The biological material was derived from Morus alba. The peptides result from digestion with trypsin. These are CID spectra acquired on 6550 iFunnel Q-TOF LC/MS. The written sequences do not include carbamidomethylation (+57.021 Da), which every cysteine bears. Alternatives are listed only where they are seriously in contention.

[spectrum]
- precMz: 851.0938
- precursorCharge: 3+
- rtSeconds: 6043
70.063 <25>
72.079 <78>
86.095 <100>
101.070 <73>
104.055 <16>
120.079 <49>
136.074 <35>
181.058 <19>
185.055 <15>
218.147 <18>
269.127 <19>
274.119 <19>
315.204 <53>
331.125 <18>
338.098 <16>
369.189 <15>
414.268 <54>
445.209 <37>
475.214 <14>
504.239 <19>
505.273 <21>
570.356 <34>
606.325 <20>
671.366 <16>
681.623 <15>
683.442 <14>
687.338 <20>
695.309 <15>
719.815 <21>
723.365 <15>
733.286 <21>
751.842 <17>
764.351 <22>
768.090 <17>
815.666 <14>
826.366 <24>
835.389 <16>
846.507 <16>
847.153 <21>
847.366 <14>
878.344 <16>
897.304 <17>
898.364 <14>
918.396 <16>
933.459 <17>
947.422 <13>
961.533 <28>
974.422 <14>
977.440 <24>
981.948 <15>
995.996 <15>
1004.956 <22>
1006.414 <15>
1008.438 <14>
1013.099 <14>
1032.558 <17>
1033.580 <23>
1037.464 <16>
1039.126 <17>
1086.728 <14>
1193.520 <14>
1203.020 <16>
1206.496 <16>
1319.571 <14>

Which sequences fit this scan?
{"WSFDDVQVNDISLADYIGVVPAK": "99%"}

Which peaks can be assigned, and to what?
y2 = 218.147; y3 = 315.204; y4 = 414.268; y6 = 570.356; y7 = 683.442; y8 = 846.507; y9 = 961.533; y10 = 1032.558; b2 = 274.119; b8 = 977.440; b10 = 1206.496; b11 = 1319.571; imm. P = 70.063; imm. V = 72.079; imm. L/I = 86.095; imm. Q = 101.070; imm. F = 120.079; imm. Y = 136.074

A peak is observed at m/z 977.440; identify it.
m/z 977.440 = b8; the first 8 residues (WSFDDVQV), charge 1+.